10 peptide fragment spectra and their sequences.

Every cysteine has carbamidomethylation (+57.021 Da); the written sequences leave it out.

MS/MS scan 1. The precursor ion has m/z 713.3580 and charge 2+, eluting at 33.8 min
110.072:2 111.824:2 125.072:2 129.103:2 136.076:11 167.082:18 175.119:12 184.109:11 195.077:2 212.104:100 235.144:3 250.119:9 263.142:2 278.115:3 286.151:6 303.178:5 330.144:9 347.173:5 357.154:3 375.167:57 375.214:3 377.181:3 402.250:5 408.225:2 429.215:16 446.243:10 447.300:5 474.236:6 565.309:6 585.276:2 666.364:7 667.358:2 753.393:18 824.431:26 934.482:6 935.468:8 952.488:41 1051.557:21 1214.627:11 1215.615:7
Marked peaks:
175.12: y_1 +R
303.18: y_2 +Q
402.25: y_3 +V
565.31: y_4 +Y
666.36: y_5 +T
753.39: y_6 +S
824.43: y_7 +A
952.49: y_8 +Q
1051.56: y_9 +V
1214.63: y_10 +Y
212.10: b_2 +PN
375.17: b_3 +Y
474.24: b_4 +V
286.15: y_2-NH3
934.48: y_8-H2O
935.47: y_8-NH3
195.08: b_2-NH3
357.15: b_3-H2O
184.11: a_2
347.17: a_3
446.24: a_4
235.14: YV-CO internal
250.12: NY-CO internal
263.14: YV internal
278.12: NY internal
377.18: NYV internal
136.08: immonium Y
Proposed peptide: PNYVQASTYVQR
Posterior probability: 99%
Species: Homo sapiens

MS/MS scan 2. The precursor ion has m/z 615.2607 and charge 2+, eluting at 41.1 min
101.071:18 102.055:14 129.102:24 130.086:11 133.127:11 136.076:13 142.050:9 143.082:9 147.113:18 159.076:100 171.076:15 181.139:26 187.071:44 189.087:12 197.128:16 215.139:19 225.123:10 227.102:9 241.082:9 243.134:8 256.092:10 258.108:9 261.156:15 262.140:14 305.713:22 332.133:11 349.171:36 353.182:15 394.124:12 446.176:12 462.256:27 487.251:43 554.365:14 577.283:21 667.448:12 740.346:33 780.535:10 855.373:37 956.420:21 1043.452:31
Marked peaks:
147.11: y_1 +K
262.14: y_2 +D
349.17: y_3 +S
462.26: y_4 +L
577.28: y_5 +D
740.35: y_6 +Y
855.37: y_7 +D
956.42: y_8 +T
1043.45: y_9 +S
187.07: b_2 +N(deam)A
129.10: y_1-H2O
130.09: y_1-NH3
256.09: b_3-H2O
159.08: a_2
171.08: ST-H2O internal
189.09: ST internal
394.12: DYD internal
136.08: immonium Y
Proposed peptide: N(deam)ASTDYDLSDK
Posterior probability: 99%
Species: Homo sapiens

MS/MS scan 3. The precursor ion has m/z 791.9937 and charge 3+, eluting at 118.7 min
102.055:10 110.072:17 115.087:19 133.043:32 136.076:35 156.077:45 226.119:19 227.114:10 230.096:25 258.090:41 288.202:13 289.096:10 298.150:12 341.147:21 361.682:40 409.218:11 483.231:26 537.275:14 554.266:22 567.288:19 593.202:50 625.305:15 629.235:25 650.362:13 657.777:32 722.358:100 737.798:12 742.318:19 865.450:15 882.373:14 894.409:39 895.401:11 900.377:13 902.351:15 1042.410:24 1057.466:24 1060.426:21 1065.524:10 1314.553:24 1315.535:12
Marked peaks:
156.08: y_1 +H
227.11: y_2 +A
298.15: y_3 +A
483.23: y_5 +GQ
554.27: y_6 +A
625.31: y_7 +A
722.36: y_8 +P
361.68: y_8(2+)
894.41: y_10 +GD
1057.47: y_11 +Y
1314.55: y_13 +PC
657.78: y_13(2+)
737.80: y_14(2+) +C
900.38: b_8
1060.43: b_9 +C
882.37: b_8-H2O
1042.41: b_9-H2O
226.12: PQ internal
230.10: CP-CO internal
258.09: CP internal
289.10: CQ internal
341.15: PQD internal
593.20: PCYGD internal
629.24: PQDCQ internal
742.32: PQDCQL internal
110.07: immonium H
133.04: immonium C(cam)
136.08: immonium Y
Proposed peptide: GTPQDCQLCPCYGDPAAGQAAH
Posterior probability: 99%
Species: Homo sapiens

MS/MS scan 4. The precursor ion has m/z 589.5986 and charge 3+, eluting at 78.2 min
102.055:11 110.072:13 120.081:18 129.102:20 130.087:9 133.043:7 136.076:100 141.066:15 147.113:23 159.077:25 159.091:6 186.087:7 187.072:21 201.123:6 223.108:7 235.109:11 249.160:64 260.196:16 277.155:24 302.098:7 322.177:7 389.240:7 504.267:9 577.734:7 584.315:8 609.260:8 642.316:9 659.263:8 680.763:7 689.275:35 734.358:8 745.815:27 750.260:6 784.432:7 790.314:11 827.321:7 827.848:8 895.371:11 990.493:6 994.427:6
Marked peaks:
147.11: y_1 +K
260.20: y_2 +I
389.24: y_3 +E
504.27: y_4 +N(deam)
734.36: y_6 +TE
609.26: y_10(2+)
689.28: y_11(2+) +C
745.82: y_12(2+) +I
277.16: b_2 +IY
129.10: y_1-H2O
130.09: y_1-NH3
680.76: b_11-H2O(2+)
249.16: a_2
159.08: GE-CO internal
187.07: GE internal
102.06: immonium E
110.07: immonium H
133.04: immonium C(cam)
136.08: immonium Y
Proposed peptide: IYICGECHTEN(deam)EIK
Posterior probability: 99%
Species: Homo sapiens

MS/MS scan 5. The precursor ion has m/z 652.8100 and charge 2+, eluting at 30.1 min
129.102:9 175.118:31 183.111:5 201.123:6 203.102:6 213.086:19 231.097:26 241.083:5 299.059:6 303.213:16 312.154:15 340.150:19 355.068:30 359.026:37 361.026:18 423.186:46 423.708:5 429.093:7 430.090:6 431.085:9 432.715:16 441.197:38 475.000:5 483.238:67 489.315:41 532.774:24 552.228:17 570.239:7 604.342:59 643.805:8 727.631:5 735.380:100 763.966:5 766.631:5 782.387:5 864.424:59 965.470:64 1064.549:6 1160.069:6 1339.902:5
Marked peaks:
175.12: y_1 +R
303.21: y_2 +K
489.32: y_4 +SV
604.34: y_5 +D
735.38: y_6 +M
864.42: y_7 +E
432.72: y_7(2+)
965.47: y_8 +T
483.24: y_8(2+)
1064.55: y_9 +V
532.77: y_9(2+)
241.08: b_2 +(pyro)-QE
340.15: b_3 +V
441.20: b_4 +T
570.24: b_5 +E
423.71: y_7-H2O(2+)
423.19: b_4-H2O
552.23: b_5-H2O
213.09: a_2
312.15: a_3
643.81: precursor-H2O(2+)
183.11: VT-H2O internal
201.12: VT internal
203.10: TE-CO internal
231.10: TE internal
Proposed peptide: (pyro)-QEVTEMDSVKR
Posterior probability: 99%
Species: Homo sapiens

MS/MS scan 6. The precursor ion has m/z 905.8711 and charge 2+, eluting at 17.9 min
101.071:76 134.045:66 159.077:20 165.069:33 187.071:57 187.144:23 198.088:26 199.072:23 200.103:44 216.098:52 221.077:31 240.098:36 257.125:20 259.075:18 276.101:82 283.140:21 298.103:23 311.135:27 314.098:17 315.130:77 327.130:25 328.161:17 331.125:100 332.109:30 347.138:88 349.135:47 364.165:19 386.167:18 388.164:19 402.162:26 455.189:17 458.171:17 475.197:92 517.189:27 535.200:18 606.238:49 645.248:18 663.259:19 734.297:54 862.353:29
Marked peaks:
134.05: y_1 +D
221.08: y_2 +S
349.14: y_3 +Q
535.20: y_5 +GE
663.26: y_6 +Q
276.10: b_2 +M(ox)Q
347.14: b_3 +A
475.20: b_4 +Q
606.24: b_5 +M
734.30: b_6 +Q
862.35: b_7 +Q
331.13: y_3-H2O
332.11: y_3-NH3
517.19: y_5-H2O
645.25: y_6-H2O
259.08: b_2-NH3
283.14: b_3-CH4SO
458.17: b_4-NH3
159.08: GE-CO internal
187.07: GE internal
198.09: QS-H2O internal
200.10: QA internal
216.10: QS internal
257.13: QQ internal
315.13: QGE internal
328.16: QAQ internal
386.17: AQGE internal
388.16: QMQ internal
402.16: GEQS internal
101.07: immonium Q
Proposed peptide: M(ox)QAQMQQSQAQGEQSD
Posterior probability: 99%
Species: Homo sapiens

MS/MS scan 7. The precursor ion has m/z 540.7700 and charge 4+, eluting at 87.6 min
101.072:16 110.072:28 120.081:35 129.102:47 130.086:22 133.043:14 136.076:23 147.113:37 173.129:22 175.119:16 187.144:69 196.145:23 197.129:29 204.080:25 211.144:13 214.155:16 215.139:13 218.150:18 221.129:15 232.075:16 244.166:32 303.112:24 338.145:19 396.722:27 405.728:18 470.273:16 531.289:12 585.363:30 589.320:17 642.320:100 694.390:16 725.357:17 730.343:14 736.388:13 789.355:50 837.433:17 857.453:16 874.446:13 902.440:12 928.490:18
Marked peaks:
147.11: y_1 +K
244.17: y_2 +P
694.39: y_6
857.45: y_7 +Y
928.49: y_8 +A
470.27: b_4
642.32: b_6 +GD
789.36: b_7 +M(ox)
902.44: b_8 +I
129.10: y_1-H2O
130.09: y_1-NH3
725.36: b_7-CH4SO
874.45: a_8
303.11: CAA internal
338.15: AHE internal
110.07: immonium H
133.04: immonium C(cam)
136.08: immonium Y
Proposed peptide: ARIEGDM(ox)IVCAAYAHELPK
Posterior probability: 99%
Species: Homo sapiens

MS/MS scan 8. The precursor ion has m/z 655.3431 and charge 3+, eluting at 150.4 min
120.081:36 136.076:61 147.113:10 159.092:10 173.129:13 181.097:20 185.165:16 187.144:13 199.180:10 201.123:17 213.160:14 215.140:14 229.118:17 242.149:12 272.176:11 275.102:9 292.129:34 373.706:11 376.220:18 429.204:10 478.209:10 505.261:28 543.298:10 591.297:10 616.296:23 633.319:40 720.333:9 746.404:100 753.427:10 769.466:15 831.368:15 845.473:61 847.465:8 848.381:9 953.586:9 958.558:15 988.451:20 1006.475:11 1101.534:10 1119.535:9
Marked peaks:
147.11: y_1 +K
376.22: y_4 +GTA
505.26: y_5 +E
633.32: y_6 +Q
746.40: y_7 +L
373.71: y_7(2+)
845.47: y_8 +V
958.56: y_9 +L
292.13: b_2 +YQ
478.21: b_3 +W
591.30: b_4 +L
720.33: b_5 +E
201.12: y_2-NH3
616.30: y_6-NH3
275.10: b_2-NH3
831.37: b_7-NH3
988.45: b_9-H2O
1101.53: b_10-H2O
185.17: LV-CO internal
187.14: TL-CO internal
213.16: LV internal
215.14: TL internal
242.15: LQ internal
136.08: immonium Y
159.09: immonium W
Proposed peptide: YQWLEGAGTLVLQEGTAK
Posterior probability: 99%
Species: Homo sapiens

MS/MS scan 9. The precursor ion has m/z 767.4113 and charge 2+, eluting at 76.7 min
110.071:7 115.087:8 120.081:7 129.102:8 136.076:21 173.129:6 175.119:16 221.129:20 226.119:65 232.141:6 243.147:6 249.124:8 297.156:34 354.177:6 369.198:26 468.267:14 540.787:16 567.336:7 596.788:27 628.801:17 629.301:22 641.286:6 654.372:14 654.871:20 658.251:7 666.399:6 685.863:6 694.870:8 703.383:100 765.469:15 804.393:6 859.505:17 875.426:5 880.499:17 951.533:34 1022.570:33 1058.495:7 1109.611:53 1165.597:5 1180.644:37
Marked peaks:
175.12: y_1 +R
232.14: y_2 +G
369.20: y_3 +H
468.27: y_4 +V
567.34: y_5 +V
666.40: y_6 +V
765.47: y_7 +V
880.50: y_8 +D
951.53: y_9 +A
1022.57: y_10 +A
1109.61: y_11 +S
1180.64: y_12 +A
703.38: y_14(2+) +PQ
226.12: b_3 +GAP
354.18: b_4 +Q
694.87: y_14-NH3(2+)
297.16: APQ internal
110.07: immonium H
Proposed peptide: GAPQASAADVVVVHGR
Posterior probability: 99%
Species: Homo sapiens

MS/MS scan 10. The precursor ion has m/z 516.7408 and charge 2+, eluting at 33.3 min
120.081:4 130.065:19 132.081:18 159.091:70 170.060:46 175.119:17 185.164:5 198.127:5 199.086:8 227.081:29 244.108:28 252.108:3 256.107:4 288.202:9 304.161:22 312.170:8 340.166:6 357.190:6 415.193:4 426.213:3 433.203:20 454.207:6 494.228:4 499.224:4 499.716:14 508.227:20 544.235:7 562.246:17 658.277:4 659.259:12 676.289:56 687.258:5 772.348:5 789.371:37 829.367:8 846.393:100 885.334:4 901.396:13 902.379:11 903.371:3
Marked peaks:
175.12: y_1 +R
304.16: y_2 +E
433.20: y_3 +E
562.25: y_4 +E
676.29: y_5 +N
789.37: y_6 +L
846.39: y_7 +G
244.11: b_2 +WG
357.19: b_3 +L
415.19: y_3-H2O
544.24: y_4-H2O
658.28: y_5-H2O
659.26: y_5-NH3
772.35: y_6-NH3
829.37: y_7-NH3
454.21: b_4-NH3
508.23: precursor-NH3(2+)
159.09: immonium W
Proposed peptide: WGLNEEER
Posterior probability: 99%
Species: Homo sapiens

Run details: The sample was sourced from Homo sapiens. Method used for fragmentation: HCD.